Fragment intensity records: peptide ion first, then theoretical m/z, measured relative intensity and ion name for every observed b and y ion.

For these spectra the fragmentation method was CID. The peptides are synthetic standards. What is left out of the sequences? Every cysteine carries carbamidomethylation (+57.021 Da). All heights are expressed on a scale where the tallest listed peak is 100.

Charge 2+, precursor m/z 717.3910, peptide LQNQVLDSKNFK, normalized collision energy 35
851.462  100 = y7
623.351  75 = y5
1192.632  61 = y10
950.531  58 = y8
596.820  57 = y10++
738.378  47 = y6
408.224  23 = y3
583.320  22 = b5
811.431  22 = b7
660.849  18 = y11++
242.150  17 = b2
1078.589  15 = y9
484.251  14 = b4
1287.669  12 = b11
513.783  11 = b9++
536.319  9 = y4
644.338  9 = b11++
356.193  8 = b3
696.404  8 = b6
1140.601  8 = b10
294.181  7 = y2
1026.558  7 = b9
570.804  6 = b10++
539.798  5 = y9++
898.463  5 = b8
426.235  2 = y7++

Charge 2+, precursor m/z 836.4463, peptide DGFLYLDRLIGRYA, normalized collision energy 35
778.933  100 = y13++
424.759  13 = y7++
791.922  11 = b13++
710.391  9 = b12++
848.510  5 = y7
466.241  3 = y4
692.409  3 = y6
750.422  3 = y12++
1206.652  3 = b10
320.124  2 = b3
579.325  2 = y5
620.346  2 = y10++
676.888  2 = y11++
709.356  2 = b6
824.383  2 = b7
596.271  1 = b5
963.537  1 = y8
980.484  1 = b8
1076.621  1 = y9

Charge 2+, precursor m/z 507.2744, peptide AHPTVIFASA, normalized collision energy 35
462.751  100 = b9++
837.462  38 = b8
419.235  28 = b8++
619.356  19 = b6
766.425  13 = b7
177.087  12 = y2
395.193  11 = y4
471.756  8 = y9++
248.124  4 = y3
209.103  3 = b2
253.640  2 = b5++
383.716  2 = b7++
805.445  2 = y8
306.156  1 = b3
924.494  1 = b9

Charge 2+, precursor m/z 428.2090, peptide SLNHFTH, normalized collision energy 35
328.151  100 = y5++
655.295  79 = y5
156.077  47 = y1
700.341  46 = b6
541.252  38 = y4
404.193  33 = y3
384.693  22 = y6++
201.123  21 = b2
257.124  12 = y2
452.225  12 = b4
599.294  11 = b5
271.130  6 = y4++
350.674  4 = b6++
315.166  3 = b3